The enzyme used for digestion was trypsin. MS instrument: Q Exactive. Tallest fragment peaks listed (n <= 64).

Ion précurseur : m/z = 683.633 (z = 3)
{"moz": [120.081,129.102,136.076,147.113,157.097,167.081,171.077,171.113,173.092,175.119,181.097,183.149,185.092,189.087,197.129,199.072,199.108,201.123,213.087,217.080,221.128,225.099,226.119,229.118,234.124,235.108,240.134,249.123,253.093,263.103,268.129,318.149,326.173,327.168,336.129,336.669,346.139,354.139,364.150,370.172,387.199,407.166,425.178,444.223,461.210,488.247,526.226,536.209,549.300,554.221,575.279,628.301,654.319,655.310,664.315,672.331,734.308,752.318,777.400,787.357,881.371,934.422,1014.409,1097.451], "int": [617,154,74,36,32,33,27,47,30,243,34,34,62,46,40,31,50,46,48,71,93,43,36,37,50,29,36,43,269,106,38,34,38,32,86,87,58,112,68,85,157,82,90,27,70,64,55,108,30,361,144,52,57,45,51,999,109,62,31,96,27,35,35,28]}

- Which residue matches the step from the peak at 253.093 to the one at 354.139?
  Between the peaks lies a gap of 101.046, matching threonine (T), for which the residue mass is 101.048.

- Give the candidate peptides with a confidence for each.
  DHTAEPTFDTFDPSTPDR - 0.99

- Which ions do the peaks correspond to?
  m/z 672.331: y6
m/z 120.081: Imm-F
m/z 554.221: b5
m/z 253.093: b2
m/z 175.119: y1
m/z 387.199: y3
m/z 575.279: y5
m/z 354.139: b3
m/z 734.308: b7-H2O
m/z 536.209: b5-H2O
m/z 263.103: int FD
m/z 787.357: y7
m/z 221.128: int TF-CO
m/z 425.178: b4
m/z 336.669: y6²⁺
m/z 336.129: b3-H2O
m/z 370.172: y3-NH3
m/z 407.166: b4-H2O
m/z 217.080: int DT
m/z 364.150: int TFD
m/z 488.247: y4
m/z 185.092: int PS
m/z 752.318: b7
m/z 346.139: int TFD-H2O
m/z 654.319: y6-H2O
m/z 526.226: a5
m/z 199.108: int PT
m/z 213.087: int DP
m/z 171.113: int PT-CO
m/z 189.087: int ST
m/z 655.310: y6-NH3
m/z 249.123: int TF
m/z 225.099: a2
m/z 1014.409: b9
m/z 934.422: y8
m/z 181.097: int PT-H2O
m/z 167.081: int PS-H2O
m/z 157.097: int PS-CO
m/z 199.072: int DT-H2O
m/z 173.092: int TA
m/z 235.108: int FD-CO
m/z 1097.451: b10-H2O
m/z 171.077: int ST-H2O
m/z 881.371: b8-H2O